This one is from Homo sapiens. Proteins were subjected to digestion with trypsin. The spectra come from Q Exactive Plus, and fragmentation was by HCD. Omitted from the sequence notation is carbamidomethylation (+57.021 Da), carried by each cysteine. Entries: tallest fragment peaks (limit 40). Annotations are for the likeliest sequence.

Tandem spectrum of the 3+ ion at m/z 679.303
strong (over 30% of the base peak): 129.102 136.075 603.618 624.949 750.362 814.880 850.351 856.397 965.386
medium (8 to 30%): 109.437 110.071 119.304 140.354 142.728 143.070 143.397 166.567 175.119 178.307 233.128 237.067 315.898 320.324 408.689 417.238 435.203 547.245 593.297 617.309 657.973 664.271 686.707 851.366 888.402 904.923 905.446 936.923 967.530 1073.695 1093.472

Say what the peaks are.
175.119 y1 +R | 435.203 y3 +ME | 664.271 y5 +ND | 850.351 y6 +W | 965.386 y7 +D | 1093.472 y8 +K | 547.245 y8++ | 750.362 y12++ | 814.880 y13++ +E | 888.402 y14++ +M(+15.99) | 936.923 y15++ +P | 624.949 y15+++ | 856.397 y14-CH4SO++ | 904.923 y15-CH4SO++ | 233.128 a2 | 657.973 prec-CH4SO+++ | 110.071 immonium H | 136.075 immonium Y

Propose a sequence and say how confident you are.
YPM(+15.99)EHGIVKDWNDMER 99%